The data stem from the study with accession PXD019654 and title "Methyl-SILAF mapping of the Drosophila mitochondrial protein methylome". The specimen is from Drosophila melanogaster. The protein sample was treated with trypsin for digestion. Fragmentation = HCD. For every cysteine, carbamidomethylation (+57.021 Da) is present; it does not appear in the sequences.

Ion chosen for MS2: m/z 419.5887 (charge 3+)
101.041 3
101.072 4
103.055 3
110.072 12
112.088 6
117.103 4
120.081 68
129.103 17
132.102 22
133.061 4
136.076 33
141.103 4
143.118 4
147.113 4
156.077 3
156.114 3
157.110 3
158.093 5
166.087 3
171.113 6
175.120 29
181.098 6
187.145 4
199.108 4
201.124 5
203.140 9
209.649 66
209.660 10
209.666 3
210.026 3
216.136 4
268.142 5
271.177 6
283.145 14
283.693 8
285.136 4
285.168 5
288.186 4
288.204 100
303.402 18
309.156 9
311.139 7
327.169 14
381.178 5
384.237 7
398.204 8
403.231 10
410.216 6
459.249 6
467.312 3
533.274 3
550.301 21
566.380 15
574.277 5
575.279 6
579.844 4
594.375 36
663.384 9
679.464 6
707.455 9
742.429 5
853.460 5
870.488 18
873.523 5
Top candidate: VQRPIIFDIR
Match confidence: very high
Mods: none | Share of listed intensity explained: 47% | Bonds covered: 6 of 9 | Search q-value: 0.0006 | Protein: Prohibitin 1 (Phb1, P24156) | Species: Drosophila melanogaster | Stretches of unproven order: V1-R3, P4-I5
Fragment assignments: 288.204 [y2] | 120.081 [imm(F)] | 594.375 [b5] | 175.120 [y1] | 550.301 [y4] | 566.380 [a5] | 403.231 [y3] | 663.384 [y5] | 707.455 [b6] | 384.237 [b3] | 112.088 [imm(R-NH3)] | 271.177 [y2-NH3] | 679.464 [a6] | 873.523 [y7] | 285.168 [internal-QR] | 158.093 [y1-NH3] | 101.072 [imm(Q)] | 533.274 [y4-NH3] | 157.110 [y1-H2O]